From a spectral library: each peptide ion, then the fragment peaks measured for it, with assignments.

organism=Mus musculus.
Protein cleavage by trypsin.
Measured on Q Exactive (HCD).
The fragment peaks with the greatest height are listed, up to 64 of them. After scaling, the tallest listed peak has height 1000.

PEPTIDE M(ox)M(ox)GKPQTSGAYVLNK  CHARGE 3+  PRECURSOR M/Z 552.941
• 101.07|141 (Q immonium)
• 102.06|140
• 110.07|153
• 115.09|186
• 120.08|189
• 129.10|1000 (y1-H2O)
• 130.09|154 (y1-NH3)
• 136.08|785 (Y immonium)
• 147.11|503 (y1)
• 150.06|141
• 159.11|587
• 167.08|170
• 167.72|128
• 175.12|656
• 196.14|346
• 197.13|278
• 203.09|321
• 214.05|130
• 214.15|417
• 224.14|265
• 226.12|441
• 231.08|180 (b2-CH4SO)
• 242.15|231
• 244.13|239 (y2-NH3)
• 261.16|337 (y2)
• 268.17|148
• 295.08|139 (b2)
• 295.18|194
• 296.16|409
• 313.19|187
• 318.69|140 (y5++)
• 329.19|510
• 357.21|139 (y3-NH3)
• 374.24|525 (y3)
• 473.31|221 (y4)
• 475.69|156
• 501.28|325
• 504.60|148
• 510.27|161
• 510.61|204
• 535.26|171
• 536.28|771
• 543.79|353
• 544.29|433
• 547.29|163
• 589.31|216 (y11++)
• 592.76|147 (b11++)
• 593.80|210
• 594.30|242
• 636.37|190 (y5)
• 715.40|188
• 721.36|565
• 727.37|204
• 727.88|247
• 750.88|142
• 755.89|164
• 764.43|255 (y7)
• 792.40|439
• 843.47|186
• 851.45|175 (y8)
• 863.43|994
• 952.51|169 (y9)
• 1000.50|182
• 1565.43|175
ID confidence: 99%